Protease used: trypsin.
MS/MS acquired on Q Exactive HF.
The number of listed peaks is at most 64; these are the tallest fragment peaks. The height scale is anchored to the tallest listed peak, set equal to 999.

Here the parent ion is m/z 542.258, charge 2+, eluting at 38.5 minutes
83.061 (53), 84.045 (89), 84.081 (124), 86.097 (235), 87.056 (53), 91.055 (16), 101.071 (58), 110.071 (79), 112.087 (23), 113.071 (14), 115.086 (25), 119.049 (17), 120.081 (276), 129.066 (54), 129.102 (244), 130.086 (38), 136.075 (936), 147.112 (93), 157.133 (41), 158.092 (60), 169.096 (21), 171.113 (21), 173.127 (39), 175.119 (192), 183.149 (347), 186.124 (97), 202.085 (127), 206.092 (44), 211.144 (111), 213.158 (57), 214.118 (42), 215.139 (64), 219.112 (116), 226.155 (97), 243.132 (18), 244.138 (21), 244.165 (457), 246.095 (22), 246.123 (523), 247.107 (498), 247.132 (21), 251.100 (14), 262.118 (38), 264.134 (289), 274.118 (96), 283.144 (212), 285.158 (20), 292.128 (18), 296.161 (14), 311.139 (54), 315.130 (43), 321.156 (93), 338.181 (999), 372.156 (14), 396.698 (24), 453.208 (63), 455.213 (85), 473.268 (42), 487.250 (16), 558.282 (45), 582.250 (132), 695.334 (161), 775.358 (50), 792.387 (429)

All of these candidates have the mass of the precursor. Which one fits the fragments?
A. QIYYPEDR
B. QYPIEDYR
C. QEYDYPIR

QYPIEDYR, candidate B.

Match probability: 99%
Fragment assignments:
imm. E-H2O: 84.05
imm. L/I: 86.10
a1: 101.07
imm. R-NH3: 112.09
imm. Y: 136.08
y1-NH3: 158.09
y1: 175.12
PI-CO internal: 183.15
PI internal: 211.14
IE-CO internal: 215.14
IE internal: 243.13
a2: 264.13
b2-H2O: 274.12
b2: 292.13
y2-NH3: 321.16
y2: 338.18
b3-NH3: 372.16
y6^2: 396.70
y3: 453.21
PIED internal: 455.21
y4: 582.25
y5: 695.33
y6-NH3: 775.36
y6: 792.39